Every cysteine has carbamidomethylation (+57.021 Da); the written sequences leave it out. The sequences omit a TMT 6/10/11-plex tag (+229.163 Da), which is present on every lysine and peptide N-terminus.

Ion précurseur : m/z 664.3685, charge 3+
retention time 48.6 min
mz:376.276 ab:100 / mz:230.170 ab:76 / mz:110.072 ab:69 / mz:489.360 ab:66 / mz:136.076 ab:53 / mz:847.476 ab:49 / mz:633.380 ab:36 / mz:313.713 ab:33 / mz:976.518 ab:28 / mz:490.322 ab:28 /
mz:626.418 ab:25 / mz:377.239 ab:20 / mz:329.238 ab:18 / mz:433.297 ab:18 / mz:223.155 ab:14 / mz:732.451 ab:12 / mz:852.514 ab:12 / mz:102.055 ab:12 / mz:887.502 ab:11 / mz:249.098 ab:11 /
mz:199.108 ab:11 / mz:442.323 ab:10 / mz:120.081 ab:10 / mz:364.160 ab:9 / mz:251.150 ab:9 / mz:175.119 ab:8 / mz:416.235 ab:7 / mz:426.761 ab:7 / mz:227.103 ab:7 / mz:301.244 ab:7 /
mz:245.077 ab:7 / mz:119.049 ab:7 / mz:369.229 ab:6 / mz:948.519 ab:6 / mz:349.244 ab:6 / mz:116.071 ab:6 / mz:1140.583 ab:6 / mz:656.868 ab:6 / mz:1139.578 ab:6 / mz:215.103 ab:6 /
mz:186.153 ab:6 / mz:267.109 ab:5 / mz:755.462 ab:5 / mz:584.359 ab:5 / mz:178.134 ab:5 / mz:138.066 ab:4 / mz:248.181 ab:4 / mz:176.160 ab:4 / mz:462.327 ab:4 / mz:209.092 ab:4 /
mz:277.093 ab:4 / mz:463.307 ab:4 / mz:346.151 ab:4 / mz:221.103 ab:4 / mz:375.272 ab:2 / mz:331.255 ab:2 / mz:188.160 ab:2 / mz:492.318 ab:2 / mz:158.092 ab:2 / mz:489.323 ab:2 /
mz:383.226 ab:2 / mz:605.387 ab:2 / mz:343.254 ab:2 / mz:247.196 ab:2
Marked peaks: 376.276: y1 +K, 489.360: y2 +I, 626.418: y3 +H, 313.713: y3^2+, 755.462: y4 +E, 852.514: y5 +P, 426.761: y5^2+, 377.239: b1 +F, 490.322: b2 +L, 633.380: b3 +E(+14.02), 732.451: b4 +V, 847.476: b5 +D, 976.518: b6 +E, 1139.578: b7 +Y, 369.229: y4-18^2+, 349.244: a1, 462.327: a2, 605.387: a3, 948.519: a6, 199.108: int PE-28, 209.092: int PE-18, 215.103: int VD, 223.155: int HI-28, 227.103: int PE, 245.077: int DE, 249.098: int EH-18, 251.150: int HI, 267.109: int EH, 346.151: int PEH-18, 364.160: int PEH, 102.055: immonium E, 110.072: immonium H, 120.081: immonium F, 136.076: immonium Y, 230.170: intact tag, 1140.583: b7 iso1
Best hit: FLE(+14.02)VDEYPEHIK
Assignment confidence: very likely
Runners-up: none found
Intensity explained: 83%; Backbone bonds with an ion: 11 of 11; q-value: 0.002; From protein: Ubiquitin carboxyl-terminal hydrolase 47 (Usp47, Q8BY87); Species: Mus musculus

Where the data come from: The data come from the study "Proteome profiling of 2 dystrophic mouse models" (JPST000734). The sample is from Mus musculus. Recorded for this sample: strain: C57BL/6 background; material: tibialis anterior muscle; health: mixed: healthy and Duchenne muscular dystrophy models; multiplexed genotypes: wild type, mdx, mdx52 (3 mice each); fraction: IEF fraction 67. The proteins underwent trypsin digestion. Instrument = Q Exactive; fragmentation = HCD.